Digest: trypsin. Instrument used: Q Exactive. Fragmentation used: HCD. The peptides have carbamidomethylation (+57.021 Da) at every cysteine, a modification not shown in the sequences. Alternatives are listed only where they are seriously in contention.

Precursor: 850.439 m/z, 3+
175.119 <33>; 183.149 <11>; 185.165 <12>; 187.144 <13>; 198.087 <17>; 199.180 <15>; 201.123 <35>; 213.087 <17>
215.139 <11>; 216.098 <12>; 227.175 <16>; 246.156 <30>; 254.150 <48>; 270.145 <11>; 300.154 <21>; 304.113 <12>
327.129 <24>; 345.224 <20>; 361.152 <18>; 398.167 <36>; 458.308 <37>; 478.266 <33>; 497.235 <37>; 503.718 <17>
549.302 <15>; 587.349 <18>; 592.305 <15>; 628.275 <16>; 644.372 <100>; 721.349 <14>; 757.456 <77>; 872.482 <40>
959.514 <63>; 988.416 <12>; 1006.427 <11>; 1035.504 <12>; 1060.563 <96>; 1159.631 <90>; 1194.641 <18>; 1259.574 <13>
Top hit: GTLPDNAVMYNTIVTSDLGELVAR
Estimated confidence: very likely
PTMs: none
Formula: C110H181N29O38S
Calculated mass: 2548.2843 Da
Bonds covered: 11 of 23
Protein match: Phosphoglucomutase (KSV97_02600, A0AAW4MSB0)
Position in protein: 336-359
Neutral mass: 2548.295 Da
Order not fixed by the main ion series: G1-I13
Peak identities:
175.119: y1
246.156: y2
345.224: y3
458.308: y4
587.349: y5
644.372: y6
757.456: y7
872.482: y8
959.514: y9
1060.563: y10
1159.631: y11
254.150: b3-18
1259.574: b12-18
187.144: int TL-28
198.087: int NT-18
201.123: int VT
213.087: int PD
215.139: int TL
216.098: int NT
300.154: int LGE
304.113: int TSD
327.129: int PDN
398.167: int PDNA
497.235: int PDNAV
628.275: int PDNAVM